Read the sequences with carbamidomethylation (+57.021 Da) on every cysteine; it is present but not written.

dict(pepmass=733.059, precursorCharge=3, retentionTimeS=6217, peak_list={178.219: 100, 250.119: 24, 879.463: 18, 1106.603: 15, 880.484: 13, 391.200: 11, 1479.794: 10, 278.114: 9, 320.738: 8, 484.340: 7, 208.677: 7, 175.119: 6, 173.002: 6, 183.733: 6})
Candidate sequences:
- NYLNTLSTALNILEK[GG]YGR (confidence 90%)
Calculated mass: 2196.1539 Da
Bond coverage: 5 of 17
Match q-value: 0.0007
Neutral mass: 2196.155 Da
Marked peaks: 175.119 -> y1 +R, 879.463 -> y6, 1106.603 -> y8 +NI, 278.114 -> b2 +NY, 391.200 -> b3 +L, 250.119 -> a2

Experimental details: This sample is of Homo sapiens origin. HEK293T lysates trypsin-digested; K-ε-GG ubiquitin remnant peptides enriched (PTMScan kit); EASY-nLC 1200 C18 120-min gradient; Orbitrap Fusion Lumos DDA, HCD 30%. Sample conditions: strain: HEK293T; material: cells; genotype: mysterin RING finger mutant (H4014N) overexpression; extract: K-ε-GG ubiquitin remnant peptide enrichment. Peptides were produced with trypsin as the protease. Note that the data were acquired on Orbitrap Fusion Lumos with HCD fragmentation.